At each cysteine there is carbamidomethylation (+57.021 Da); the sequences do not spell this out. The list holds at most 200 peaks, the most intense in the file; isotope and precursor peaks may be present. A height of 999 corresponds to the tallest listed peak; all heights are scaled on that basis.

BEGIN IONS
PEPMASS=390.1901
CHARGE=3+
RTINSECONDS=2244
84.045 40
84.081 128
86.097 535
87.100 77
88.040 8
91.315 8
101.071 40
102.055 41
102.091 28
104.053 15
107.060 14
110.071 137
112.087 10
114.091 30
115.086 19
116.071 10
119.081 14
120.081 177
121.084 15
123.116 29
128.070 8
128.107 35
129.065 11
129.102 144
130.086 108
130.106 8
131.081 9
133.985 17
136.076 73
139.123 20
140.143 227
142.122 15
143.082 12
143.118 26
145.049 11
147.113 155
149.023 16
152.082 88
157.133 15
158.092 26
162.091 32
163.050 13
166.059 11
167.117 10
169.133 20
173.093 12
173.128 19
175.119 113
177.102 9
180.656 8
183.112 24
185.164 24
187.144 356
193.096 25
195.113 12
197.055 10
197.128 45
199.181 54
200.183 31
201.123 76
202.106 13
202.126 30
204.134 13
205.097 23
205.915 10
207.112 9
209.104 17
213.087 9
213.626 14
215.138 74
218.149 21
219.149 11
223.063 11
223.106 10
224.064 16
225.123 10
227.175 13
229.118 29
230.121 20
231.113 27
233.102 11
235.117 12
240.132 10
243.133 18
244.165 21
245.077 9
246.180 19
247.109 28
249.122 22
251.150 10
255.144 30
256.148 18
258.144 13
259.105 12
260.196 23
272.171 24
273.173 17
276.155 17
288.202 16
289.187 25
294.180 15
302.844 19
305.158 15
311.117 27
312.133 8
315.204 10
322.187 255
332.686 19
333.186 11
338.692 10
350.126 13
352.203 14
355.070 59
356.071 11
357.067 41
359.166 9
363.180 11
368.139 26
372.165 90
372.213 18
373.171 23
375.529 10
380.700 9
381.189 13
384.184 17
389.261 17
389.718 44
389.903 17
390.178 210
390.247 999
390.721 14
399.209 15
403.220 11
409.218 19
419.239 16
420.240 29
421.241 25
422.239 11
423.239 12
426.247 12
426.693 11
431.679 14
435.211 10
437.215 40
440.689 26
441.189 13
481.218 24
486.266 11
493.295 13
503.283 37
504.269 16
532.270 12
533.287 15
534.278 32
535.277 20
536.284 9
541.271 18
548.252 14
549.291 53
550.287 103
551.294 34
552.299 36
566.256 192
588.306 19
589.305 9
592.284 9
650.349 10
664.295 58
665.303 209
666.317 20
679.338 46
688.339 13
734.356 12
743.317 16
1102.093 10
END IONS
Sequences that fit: {"[Delta:H(2)C(2)]-HM[Oxidation]GLFDHAAK": "70%", "[Delta:H(2)C(2)]-H[Oxidation]MGLFDHAAK": "20%"}
The fragments leave the site open.
Protein: Isocitrate dehydrogenase [NAD] subunit alpha, mitochondrial (Idh3a, Q9D6R2)
Organism: Mus musculus
Labelled peaks under the best match: immonium K-NH3 84.081, immonium L/I 86.097, immonium L/I M+1 87.100, immonium D 88.040, immonium M 104.053, immonium H 110.071, immonium F 120.081, immonium F M+1 121.084, y1-H2O 129.102, y1-NH3 130.086, y1-H2O M+1 130.106, y1 147.113, y2-NH3 201.123, y4++ 213.626, y2 218.149, y3 289.187, b2 311.117, b3-H2O 350.126, b3 368.139, b6++ 372.165, precursor-H2O+++ 384.184, y4-NH3 409.218, y4 426.247, b7++ 440.689, b7++ M+1 441.189, b4 481.218, y5 541.271, y6 688.339, b6 743.317

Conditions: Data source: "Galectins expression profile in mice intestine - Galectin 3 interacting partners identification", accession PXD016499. Organism(s): Mus musculus. Sample conditions: strain: C57BL/6; material: jejunum enterocytes. Protease used: trypsin. Precursor fragmentation: HCD.